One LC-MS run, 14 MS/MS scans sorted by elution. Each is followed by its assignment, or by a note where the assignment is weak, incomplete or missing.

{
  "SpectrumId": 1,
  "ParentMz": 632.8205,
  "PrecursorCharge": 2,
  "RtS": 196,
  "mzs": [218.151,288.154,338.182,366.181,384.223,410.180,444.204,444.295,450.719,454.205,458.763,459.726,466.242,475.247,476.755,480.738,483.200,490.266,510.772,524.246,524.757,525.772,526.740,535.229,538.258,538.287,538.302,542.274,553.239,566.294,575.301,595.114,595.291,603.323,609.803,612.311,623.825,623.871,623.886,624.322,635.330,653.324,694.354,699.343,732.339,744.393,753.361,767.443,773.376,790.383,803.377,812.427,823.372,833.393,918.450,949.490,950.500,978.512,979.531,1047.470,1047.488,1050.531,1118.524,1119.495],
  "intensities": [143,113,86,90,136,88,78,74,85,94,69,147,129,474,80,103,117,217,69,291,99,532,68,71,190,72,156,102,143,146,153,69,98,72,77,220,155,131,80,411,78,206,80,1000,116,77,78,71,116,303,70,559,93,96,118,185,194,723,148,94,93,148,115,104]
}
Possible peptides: not identified

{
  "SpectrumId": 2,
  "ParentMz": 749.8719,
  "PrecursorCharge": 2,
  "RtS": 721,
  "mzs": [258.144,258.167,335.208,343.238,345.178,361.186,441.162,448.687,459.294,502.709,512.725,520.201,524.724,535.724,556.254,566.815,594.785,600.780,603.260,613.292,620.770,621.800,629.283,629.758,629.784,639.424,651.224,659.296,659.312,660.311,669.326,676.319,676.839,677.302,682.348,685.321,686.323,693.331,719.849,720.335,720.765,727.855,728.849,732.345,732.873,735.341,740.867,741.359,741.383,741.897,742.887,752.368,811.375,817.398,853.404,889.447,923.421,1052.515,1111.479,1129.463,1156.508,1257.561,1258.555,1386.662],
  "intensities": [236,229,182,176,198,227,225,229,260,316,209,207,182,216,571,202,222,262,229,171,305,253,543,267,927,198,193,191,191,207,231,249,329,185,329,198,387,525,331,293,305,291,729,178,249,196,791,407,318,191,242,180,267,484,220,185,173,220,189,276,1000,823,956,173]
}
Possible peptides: no peptide assigned

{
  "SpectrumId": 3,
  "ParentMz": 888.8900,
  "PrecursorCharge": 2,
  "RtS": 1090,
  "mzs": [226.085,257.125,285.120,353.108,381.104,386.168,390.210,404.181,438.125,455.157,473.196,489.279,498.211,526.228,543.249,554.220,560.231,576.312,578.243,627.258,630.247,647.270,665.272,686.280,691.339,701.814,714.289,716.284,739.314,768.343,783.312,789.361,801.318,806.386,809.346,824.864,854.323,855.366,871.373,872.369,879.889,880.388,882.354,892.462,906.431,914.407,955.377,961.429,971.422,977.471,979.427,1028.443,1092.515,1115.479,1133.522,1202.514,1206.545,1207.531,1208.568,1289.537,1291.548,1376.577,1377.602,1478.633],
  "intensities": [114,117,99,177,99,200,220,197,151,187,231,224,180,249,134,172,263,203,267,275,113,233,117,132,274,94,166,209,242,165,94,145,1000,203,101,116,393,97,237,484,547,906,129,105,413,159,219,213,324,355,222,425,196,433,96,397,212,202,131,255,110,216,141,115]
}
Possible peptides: {"QNN[+0.9840]GGVDNATNDSVNTR": "90%", "QN[+0.9840]NGGVDNATNDSVNTR": "5%"}
The site of the modification is ambiguous.
Marked peaks for the first candidate: b_2-NH3+ = 226.085, int. GVDN = 386.168, y_3+ = 390.210, b_5-NH3+ = 455.157, y_4+ = 489.279, b_6-NH3+ = 554.220, y_5+ = 576.312, b_7+ = 686.280, y_6+ = 691.339, y_14-NH3++ = 701.814, y_16++ = 824.864, b_9-NH3+ = 854.323, precursor-H2O++ = 879.889, precursor-NH3++ = 880.388, y_8+ = 906.431, b_10-NH3+ = 955.377, y_9+ = 977.471, y_11+ = 1206.545

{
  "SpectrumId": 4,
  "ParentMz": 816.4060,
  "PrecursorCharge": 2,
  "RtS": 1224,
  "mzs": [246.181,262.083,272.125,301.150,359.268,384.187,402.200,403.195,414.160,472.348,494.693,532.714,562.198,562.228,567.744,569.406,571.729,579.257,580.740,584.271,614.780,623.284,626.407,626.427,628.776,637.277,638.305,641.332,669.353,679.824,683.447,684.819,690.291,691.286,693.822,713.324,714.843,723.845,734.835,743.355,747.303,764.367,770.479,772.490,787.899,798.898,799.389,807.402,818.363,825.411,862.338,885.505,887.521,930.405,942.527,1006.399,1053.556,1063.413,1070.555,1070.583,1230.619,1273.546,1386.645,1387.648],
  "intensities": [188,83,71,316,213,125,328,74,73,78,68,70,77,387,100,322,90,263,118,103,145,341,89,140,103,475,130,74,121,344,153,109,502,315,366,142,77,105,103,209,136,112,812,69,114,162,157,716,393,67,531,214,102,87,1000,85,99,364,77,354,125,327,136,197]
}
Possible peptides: no peptide assigned

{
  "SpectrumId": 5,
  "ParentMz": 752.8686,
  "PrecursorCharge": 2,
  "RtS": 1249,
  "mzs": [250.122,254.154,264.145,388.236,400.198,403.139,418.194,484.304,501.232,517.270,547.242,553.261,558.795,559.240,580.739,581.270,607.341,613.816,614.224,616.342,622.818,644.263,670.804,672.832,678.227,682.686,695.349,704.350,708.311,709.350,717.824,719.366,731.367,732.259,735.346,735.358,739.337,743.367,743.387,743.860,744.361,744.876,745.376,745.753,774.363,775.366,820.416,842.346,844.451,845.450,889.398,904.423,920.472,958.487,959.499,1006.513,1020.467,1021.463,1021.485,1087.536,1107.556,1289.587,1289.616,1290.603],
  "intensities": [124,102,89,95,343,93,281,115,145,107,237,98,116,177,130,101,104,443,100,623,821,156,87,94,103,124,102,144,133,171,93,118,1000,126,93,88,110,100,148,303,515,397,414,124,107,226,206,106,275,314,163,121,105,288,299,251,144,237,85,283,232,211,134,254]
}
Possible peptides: unknown

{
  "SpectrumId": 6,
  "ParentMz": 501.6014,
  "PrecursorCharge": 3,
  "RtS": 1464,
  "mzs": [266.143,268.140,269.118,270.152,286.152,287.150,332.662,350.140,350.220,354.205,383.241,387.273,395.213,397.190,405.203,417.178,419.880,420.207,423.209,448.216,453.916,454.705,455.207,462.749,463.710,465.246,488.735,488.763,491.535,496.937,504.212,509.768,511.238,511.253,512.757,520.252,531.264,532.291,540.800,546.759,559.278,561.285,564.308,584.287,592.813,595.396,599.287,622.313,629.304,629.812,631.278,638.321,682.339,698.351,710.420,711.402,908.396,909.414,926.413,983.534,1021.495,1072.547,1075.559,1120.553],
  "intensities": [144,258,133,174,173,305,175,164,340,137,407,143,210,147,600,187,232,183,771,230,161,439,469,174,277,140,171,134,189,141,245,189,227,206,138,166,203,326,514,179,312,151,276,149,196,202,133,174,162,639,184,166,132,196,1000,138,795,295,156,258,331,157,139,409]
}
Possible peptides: no peptide assigned

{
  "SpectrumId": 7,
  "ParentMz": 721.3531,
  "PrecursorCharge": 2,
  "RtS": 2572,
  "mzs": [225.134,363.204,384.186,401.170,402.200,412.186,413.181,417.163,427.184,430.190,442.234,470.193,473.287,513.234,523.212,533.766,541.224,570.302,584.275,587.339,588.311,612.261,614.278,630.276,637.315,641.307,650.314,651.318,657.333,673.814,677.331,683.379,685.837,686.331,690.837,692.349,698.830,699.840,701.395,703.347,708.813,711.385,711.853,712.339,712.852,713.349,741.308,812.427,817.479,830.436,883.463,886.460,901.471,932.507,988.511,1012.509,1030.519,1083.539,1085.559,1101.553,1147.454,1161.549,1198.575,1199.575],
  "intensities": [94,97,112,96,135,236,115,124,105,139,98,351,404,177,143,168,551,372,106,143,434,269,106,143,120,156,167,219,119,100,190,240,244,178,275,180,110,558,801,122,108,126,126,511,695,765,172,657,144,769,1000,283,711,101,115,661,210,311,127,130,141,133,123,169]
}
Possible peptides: {"AATDAEAELN[-17.0265]GLQR": "70%", "anything else": "30%"}
Marked peaks: int. AEAE = 401.170, a_5+ = 402.200, b_5-H2O+ = 412.186, int. TDAE = 417.163, b_5+ = 430.190, y_8++ = 442.234, y_4+ = 473.287, y_10-NH3++ = 533.766, b_6-H2O+ = 541.224, y_5+ = 570.302, b_7-H2O+ = 612.261, b_7+ = 630.276, y_12-H2O++ = 641.307, y_12++ = 650.314, y_13-NH3++ = 677.331, y_6+ = 683.379, y_13++ = 685.837, precursor-H2O++ = 712.339, b_8-H2O+ = 741.308, y_7+ = 812.427, y_8+ = 883.463, y_9+ = 1012.509, y_10+ = 1083.539, y_11+ = 1198.575, y_11+ iso1 = 1199.575

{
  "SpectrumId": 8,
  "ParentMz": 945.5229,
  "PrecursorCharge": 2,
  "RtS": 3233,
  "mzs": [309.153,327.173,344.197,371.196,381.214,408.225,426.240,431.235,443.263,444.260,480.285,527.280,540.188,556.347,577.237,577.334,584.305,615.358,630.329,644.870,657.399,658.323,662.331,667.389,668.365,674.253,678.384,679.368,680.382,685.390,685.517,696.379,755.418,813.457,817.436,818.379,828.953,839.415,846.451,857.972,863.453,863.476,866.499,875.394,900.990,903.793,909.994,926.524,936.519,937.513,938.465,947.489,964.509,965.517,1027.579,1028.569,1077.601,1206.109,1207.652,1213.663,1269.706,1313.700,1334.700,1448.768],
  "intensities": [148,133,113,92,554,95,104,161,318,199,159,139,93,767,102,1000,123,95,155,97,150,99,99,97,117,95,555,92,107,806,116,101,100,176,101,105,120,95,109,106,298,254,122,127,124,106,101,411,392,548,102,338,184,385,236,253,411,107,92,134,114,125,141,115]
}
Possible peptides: unassigned

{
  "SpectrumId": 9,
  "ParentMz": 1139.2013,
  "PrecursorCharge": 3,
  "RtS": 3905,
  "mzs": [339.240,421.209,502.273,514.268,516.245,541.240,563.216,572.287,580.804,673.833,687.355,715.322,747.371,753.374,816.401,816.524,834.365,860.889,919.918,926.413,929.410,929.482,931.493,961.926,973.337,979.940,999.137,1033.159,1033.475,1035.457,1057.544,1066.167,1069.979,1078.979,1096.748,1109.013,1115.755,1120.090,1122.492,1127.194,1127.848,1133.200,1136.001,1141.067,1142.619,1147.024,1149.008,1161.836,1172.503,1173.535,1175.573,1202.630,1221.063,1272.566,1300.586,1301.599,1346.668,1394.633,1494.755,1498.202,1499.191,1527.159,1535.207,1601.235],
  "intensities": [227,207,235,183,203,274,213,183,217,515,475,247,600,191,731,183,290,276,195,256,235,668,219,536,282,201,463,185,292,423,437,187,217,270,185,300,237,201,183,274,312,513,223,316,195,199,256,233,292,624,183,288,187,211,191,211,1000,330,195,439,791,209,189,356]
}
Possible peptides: unidentified

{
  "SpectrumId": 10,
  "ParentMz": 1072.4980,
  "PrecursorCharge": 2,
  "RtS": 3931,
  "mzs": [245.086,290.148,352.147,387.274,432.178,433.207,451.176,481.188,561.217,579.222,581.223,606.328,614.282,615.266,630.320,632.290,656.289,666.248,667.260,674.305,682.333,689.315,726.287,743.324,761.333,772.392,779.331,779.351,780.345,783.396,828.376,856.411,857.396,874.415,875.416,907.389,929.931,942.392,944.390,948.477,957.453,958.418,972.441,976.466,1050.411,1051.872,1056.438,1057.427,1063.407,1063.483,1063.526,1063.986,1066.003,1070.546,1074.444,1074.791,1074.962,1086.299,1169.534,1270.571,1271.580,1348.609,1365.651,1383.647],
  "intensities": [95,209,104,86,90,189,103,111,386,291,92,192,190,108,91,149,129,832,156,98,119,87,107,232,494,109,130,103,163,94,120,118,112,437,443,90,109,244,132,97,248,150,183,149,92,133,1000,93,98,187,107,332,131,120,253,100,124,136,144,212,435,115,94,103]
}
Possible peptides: {"SISSNE[+14.0157]EITINYLSEC[+57.0215]DR": "85%", "anything else": "15%"}
Marked peaks: y_2+ = 290.148, y_4-H2O+ = 561.217, y_4+ = 579.222, b_6-H2O+ = 614.282, b_6-NH3+ = 615.266, b_6+ = 632.290, y_5+ = 666.248, b_7-H2O+ = 743.324, b_7+ = 761.333, y_6+ = 779.331, y_13++ = 828.376, b_8-H2O+ = 856.411, b_8-NH3+ = 857.396, b_8+ = 874.415, b_8+ iso1 = 875.416, y_7+ = 942.392, b_9-H2O+ = 957.453, b_9-NH3+ = 958.418, y_16++ = 972.441, y_8+ = 1056.438, precursor-H2O++ = 1063.483, precursor-NH3++ = 1063.986, b_10-H2O+ = 1070.546, y_9+ = 1169.534, y_10+ = 1270.571, b_12-NH3+ = 1348.609, b_12+ = 1365.651, y_11+ = 1383.647

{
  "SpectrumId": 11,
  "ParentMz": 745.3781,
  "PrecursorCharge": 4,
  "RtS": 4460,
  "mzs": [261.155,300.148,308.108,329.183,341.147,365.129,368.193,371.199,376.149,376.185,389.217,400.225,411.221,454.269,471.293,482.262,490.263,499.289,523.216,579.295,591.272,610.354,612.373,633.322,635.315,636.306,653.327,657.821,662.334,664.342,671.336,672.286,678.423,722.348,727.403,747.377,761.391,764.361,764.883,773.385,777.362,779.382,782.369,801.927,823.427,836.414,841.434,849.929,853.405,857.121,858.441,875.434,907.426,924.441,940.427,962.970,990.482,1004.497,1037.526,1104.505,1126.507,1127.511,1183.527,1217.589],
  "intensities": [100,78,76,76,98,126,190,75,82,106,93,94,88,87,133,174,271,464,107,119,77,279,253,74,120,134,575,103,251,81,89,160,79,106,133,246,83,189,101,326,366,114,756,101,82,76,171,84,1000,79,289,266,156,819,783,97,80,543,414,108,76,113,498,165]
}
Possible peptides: {"AVANLID[+57.0215]SPNIDHALNPEIAAEYTQNK": "20%", "[+57.0215]-AVANLIDSPNIDHALNPEIAAEYTQNK": "5%", "anything else": "75%"}
The site of the modification is ambiguous.
Marked peaks for the first candidate: y_2+ = 261.155, int. NPE = 341.147, y_3+ = 389.217, int. PEIA = 411.221, int. PEIAA = 482.262, y_4+ = 490.263, y_5-H2O+ = 635.315, y_5-NH3+ = 636.306, y_5+ = 653.327, y_6-H2O+ = 764.361, y_6+ = 782.369, b_8-H2O+ = 823.427, b_8+ = 841.434, y_15++ = 849.929, y_7+ = 853.405, b_16++ = 858.441, y_8+ = 924.441, b_18-NH3++ = 962.970, y_9+ = 1037.526

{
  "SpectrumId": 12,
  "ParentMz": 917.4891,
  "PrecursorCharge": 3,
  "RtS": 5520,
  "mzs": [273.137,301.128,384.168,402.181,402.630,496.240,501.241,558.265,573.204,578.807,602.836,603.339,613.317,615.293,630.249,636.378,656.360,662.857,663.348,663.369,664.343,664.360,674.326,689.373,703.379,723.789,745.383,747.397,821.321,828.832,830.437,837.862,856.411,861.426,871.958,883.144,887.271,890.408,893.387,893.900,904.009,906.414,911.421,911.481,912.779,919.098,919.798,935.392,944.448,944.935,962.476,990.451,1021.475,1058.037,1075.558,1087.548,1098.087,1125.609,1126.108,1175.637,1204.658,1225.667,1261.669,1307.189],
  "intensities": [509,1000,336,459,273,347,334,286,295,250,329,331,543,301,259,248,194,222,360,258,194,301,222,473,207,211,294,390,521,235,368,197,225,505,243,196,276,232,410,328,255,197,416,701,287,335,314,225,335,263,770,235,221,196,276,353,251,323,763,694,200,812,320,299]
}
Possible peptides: {"HYTVGGLTDVLSVFGPVKDD[+14.0157]FATLGK": "20%", "HYTVGGLTDVLSVFGPVKD[+14.0157]DFATLGK": "15%", "anything else": "65%"}
The site of the modification is ambiguous.
Marked peaks for the first candidate: a_2+ = 273.137, b_2+ = 301.128, b_3-H2O+ = 384.168, b_3+ = 402.181, b_4+ = 501.241, b_5+ = 558.265, b_11++ = 578.807, y_11++ = 602.836, y_11++ iso1 = 603.339, b_12-H2O++ = 613.317, b_6+ = 615.293, y_6+ = 636.378, b_13-H2O++ = 662.857, b_14++ = 745.383, y_7-H2O+ = 747.397, b_17++ = 871.958, y_17++ = 904.009, precursor-H2O+++ = 911.481, b_9+ = 944.448, b_20++ = 1058.037, y_22++ = 1125.609, y_22++ iso1 = 1126.108, y_11+ = 1204.658, y_24++ = 1225.667, y_12+ = 1261.669, y_25++ = 1307.189

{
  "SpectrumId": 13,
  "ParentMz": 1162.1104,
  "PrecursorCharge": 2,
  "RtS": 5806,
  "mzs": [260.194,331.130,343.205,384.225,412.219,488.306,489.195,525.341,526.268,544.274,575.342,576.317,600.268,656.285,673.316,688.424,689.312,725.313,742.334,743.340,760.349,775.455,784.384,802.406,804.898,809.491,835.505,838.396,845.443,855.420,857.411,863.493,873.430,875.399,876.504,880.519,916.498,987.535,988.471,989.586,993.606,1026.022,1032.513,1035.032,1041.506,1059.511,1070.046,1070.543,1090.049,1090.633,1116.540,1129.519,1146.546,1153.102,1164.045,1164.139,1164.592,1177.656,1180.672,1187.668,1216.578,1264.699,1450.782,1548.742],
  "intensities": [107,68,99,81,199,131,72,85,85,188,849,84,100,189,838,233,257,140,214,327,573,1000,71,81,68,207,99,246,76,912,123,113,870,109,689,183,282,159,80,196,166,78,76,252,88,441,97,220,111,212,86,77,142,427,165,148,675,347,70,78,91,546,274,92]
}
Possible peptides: {"ALASSNESIWSASLQSISDLIK picked at isotope +3": "95%"}
Marked peaks: y_2+ = 260.194, b_5-H2O+ = 412.219, y_4+ = 488.306, b_6-H2O+ = 526.268, b_6+ = 544.274, y_5+ = 575.342, b_7-NH3+ = 656.285, b_7+ = 673.316, y_6+ = 688.424, b_8-H2O+ = 742.334, b_8-H2O+ iso1 = 743.340, b_8+ = 760.349, y_7+ = 775.455, b_9-H2O+ = 855.420, b_9+ = 873.430, b_10-H2O+ = 1041.506, b_10+ = 1059.511, b_11-NH3+ = 1129.519, b_11+ = 1146.546

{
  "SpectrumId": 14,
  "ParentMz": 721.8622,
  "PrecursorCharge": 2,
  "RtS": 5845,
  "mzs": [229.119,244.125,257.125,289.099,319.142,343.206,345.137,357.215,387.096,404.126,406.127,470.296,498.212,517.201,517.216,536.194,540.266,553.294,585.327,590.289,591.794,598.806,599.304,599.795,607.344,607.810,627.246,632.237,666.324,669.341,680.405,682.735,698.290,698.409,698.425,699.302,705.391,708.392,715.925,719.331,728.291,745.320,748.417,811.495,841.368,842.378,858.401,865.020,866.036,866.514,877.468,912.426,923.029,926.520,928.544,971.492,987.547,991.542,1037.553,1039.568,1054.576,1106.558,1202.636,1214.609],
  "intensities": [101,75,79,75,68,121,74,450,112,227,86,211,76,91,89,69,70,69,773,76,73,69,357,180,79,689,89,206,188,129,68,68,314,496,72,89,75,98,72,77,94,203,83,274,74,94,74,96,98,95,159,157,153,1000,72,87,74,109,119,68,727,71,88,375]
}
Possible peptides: {"DIC[+57.0215]QDILDLLD[-18.0106]K": "90%"}
Marked peaks: b_2+ = 229.119, y_2+ = 244.125, int. C[+57.0215]Q = 289.099, y_3+ = 357.215, int. C[+57.0215]QD = 404.126, y_4+ = 470.296, b_4+ = 517.201, y_5+ = 585.327, y_10-H2O++ = 598.806, y_10-NH3++ = 599.304, y_10++ = 607.810, b_5+ = 632.237, y_6-H2O+ = 680.405, y_6+ = 698.409, b_6-NH3+ = 728.291, b_6+ = 745.320, y_7+ = 811.495, b_7-NH3+ = 841.368, b_7+ = 858.401, y_8+ = 926.520, y_9-NH3+ = 1037.553, y_9+ = 1054.576, y_10+ = 1214.609

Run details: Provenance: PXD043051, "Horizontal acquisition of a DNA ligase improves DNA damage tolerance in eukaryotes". Sampled organism(s): Adineta vaga. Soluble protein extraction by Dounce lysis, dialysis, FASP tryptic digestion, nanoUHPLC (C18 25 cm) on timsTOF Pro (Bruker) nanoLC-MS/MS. Sample conditions: material: whole animal soluble protein extract. Digestion was done with trypsin. Instrument = timsTOF Pro.